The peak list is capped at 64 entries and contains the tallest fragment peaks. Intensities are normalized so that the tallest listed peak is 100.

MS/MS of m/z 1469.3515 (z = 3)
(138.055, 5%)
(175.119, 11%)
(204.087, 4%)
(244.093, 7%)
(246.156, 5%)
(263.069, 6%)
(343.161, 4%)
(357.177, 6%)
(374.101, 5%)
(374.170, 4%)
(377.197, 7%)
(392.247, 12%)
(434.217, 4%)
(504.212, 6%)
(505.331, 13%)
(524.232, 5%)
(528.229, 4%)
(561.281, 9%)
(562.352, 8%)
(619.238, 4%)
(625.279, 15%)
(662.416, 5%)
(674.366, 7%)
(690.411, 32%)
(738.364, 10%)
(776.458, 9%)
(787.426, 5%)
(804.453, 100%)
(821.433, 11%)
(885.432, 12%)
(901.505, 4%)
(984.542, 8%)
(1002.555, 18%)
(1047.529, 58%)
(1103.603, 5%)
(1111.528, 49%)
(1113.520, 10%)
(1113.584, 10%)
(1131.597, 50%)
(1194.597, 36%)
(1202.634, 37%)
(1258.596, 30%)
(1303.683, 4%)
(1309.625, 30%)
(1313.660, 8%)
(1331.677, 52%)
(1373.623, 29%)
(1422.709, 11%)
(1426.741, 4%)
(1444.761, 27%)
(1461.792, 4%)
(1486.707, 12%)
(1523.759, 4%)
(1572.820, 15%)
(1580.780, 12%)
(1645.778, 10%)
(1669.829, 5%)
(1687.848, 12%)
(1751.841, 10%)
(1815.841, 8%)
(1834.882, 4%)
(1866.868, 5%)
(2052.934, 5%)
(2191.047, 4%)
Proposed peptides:
- [+304.2071]-SLGQNPTEAELQDM[+15.9949]INEVDADGNGTIDFPEFLTM[+15.9949]MAR 90%
- [+304.2071]-SLGQNPTEAELQDM[+15.9949]INEVDADGNGTIDFPEFLTMM[+15.9949]AR 5%
Error: -0.8 ppm
Precursor neutral mass: 4405.033 Da
Matched peaks for the leading candidate:
175.119: y(1) +R
246.156: y(2) +A
377.197: y(3) +M
524.232: y(4) +M[+15.9949]
625.279: y(5) +T
738.364: y(6) +L
885.432: y(7) +F
1111.528: y(9) +PE
1258.596: y(10) +F
1373.623: y(11) +D
1486.707: y(12) +I
1815.841: y(16)
392.247: b(1) +[+304.2071]-S
505.331: b(2) +L
562.352: b(3) +G
690.411: b(4) +Q
804.453: b(5) +N
901.505: b(6) +P
1002.555: b(7) +T
1131.597: b(8) +E
1202.634: b(9) +A
1331.677: b(10) +E
1444.761: b(11) +L
1572.820: b(12) +Q
1687.848: b(13) +D
1834.882: b(14) +M[+15.9949]
2191.047: b(17) +INE
561.281: y(5)-CH4SO
674.366: y(6)-CH4SO
821.433: y(7)-CH4SO
434.217: y(7)-H2O++
1047.529: y(9)-CH4SO
1194.597: y(10)-CH4SO
1309.625: y(11)-CH4SO
1422.709: y(12)-CH4SO
1523.759: y(13)-CH4SO
1580.780: y(14)-CH4SO
1751.841: y(16)-CH4SO
1866.868: y(17)-CH4SO
2052.934: y(19)-CH4SO
787.426: b(5)-NH3
984.542: b(7)-H2O
1113.584: b(8)-H2O
1313.660: b(10)-H2O
1426.741: b(11)-H2O
1669.829: b(13)-H2O
662.416: a(4)
776.458: a(5)
1103.603: a(8)
1303.683: a(10)
244.093: internal-QD
263.069: internal-DM[+15.9949]
343.161: internal-NEV
357.177: internal-LQD
374.170: internal-FPE
504.212: internal-LQDM[+15.9949]
528.229: internal-PTEAE

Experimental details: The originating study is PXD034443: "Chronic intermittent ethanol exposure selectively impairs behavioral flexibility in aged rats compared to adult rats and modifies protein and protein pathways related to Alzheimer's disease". Sampled organism(s): Rattus norvegicus. The sample: material: hippocampus; time: aged (70 weeks old at start); tmt mix: ethanol gavage and water gavage rats; fraction: 20. Digest: trypsin. Spectra were acquired on Q Exactive HF.